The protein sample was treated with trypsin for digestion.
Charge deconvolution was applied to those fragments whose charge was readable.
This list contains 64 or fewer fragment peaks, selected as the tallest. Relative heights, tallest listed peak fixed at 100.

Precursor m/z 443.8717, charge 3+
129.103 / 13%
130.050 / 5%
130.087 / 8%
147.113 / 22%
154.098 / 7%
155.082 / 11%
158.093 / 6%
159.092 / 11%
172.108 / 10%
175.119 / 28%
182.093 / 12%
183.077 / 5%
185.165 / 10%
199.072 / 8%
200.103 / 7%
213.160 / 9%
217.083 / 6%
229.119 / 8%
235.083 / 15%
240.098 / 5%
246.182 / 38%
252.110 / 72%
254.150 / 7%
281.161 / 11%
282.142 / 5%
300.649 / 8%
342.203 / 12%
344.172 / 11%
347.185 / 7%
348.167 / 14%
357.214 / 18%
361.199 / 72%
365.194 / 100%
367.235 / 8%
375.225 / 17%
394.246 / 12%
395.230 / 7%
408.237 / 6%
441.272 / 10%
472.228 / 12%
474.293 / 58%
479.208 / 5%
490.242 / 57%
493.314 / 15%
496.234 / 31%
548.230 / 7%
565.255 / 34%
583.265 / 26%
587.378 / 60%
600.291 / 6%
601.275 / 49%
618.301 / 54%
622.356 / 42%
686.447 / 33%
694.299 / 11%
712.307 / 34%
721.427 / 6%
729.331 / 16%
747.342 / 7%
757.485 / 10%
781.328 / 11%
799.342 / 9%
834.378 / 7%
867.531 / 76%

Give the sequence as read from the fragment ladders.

The precursor at m/z 443.8717, charge 3+, has a neutral mass of 1328.593 Da.

y-ion ladder, read starting at the C-terminus, from H2O plus a proton (19.018):
y1 175.119: +156.101 = R
y2 361.199: +186.080 = W
y3 490.242: +129.043 = E
y4 618.301: +128.059 = Q
y5 747.342: +129.041 = E
y6 834.378: +87.036 = S
Whole peptide (MH+) minus the last y ion: 495.22 = a gap (residues unknown)

b series, read from the N-terminus, starting from a proton (1.007):
b2 252.110: +251.103 = a gap that may be H + N (this step gives no order)
b3 365.194: +113.084 = L/I
b4 496.234: +131.040 = M
b5 583.265: +87.031 = S
b6 712.307: +129.042 = E

What the steps support is [251.103 Da]LMSEQEWR; they leave the rest open. Any L could be I.

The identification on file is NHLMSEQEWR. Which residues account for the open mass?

Gap 251.103 -> NH (251.102)
Calculated mass 1328.593 Da; observed 1328.593 Da.

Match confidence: 0.99
Peak labels: 175.12 [y1] | 361.20 [y2] | 490.24 [y3] | 618.30 [y4] | 747.34 [y5] | 834.38 [y6] | 252.11 [b2] | 365.19 [b3] | 496.23 [b4] | 583.27 [b5] | 712.31 [b6] | 158.09 [y1-NH3] | 344.17 [y2-NH3] | 472.23 [y3-H2O] | 600.29 [y4-H2O] | 601.28 [y4-NH3] | 300.65 [y4-H2O 2+] | 729.33 [y5-H2O] | 235.08 [b2-NH3] | 347.19 [b3-H2O] | 348.17 [b3-NH3] | 479.21 [b4-NH3] | 565.26 [b5-H2O] | 694.30 [b6-H2O] | 199.07 [int. SE-H2O] | 217.08 [int. SE] | 159.09 [imm W]